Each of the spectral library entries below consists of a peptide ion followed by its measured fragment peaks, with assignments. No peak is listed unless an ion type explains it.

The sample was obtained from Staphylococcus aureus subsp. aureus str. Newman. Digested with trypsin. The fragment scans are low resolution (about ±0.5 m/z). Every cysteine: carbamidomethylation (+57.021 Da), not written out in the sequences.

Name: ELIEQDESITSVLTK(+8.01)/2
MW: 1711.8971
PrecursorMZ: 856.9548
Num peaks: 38
256.2 92 y2
338.2 76 b3-H2O
356.2 150 b3
369.2 319 y3
457.3 70 a4
467.3 115 b4-H2O
468.4 130 y4
485.3 124 b4
537.4 58 y5-H2O
555.4 421 y5
606.0 62 y11-H2O^2
613.3 131 b5
656.5 999 y6
657.4 173 y6 isotope
679.5 195 y12^2
728.4 214 b6
735.9 382 y13^2
769.5 332 y7
770.5 140 y7 isotope
848.0 310 prec-H2O^2
926.5 88 b8-H2O
985.6 440 y9
986.7 135 y9 isotope
1039.6 129 b9-H2O
1057.6 146 b9
1100.7 976 y10
1101.7 437 y10 isotope
1158.7 134 b10
1228.8 867 y11
1229.8 271 y11 isotope
1357.8 706 y12
1358.8 509 y12 isotope
1439.7 65 b13-H2O
1457.9 43 b13
1458.8 42 b13 isotope
1471.0 73 y13
1471.9 51 y13 isotope
1558.9 93 b14
Match confidence: confident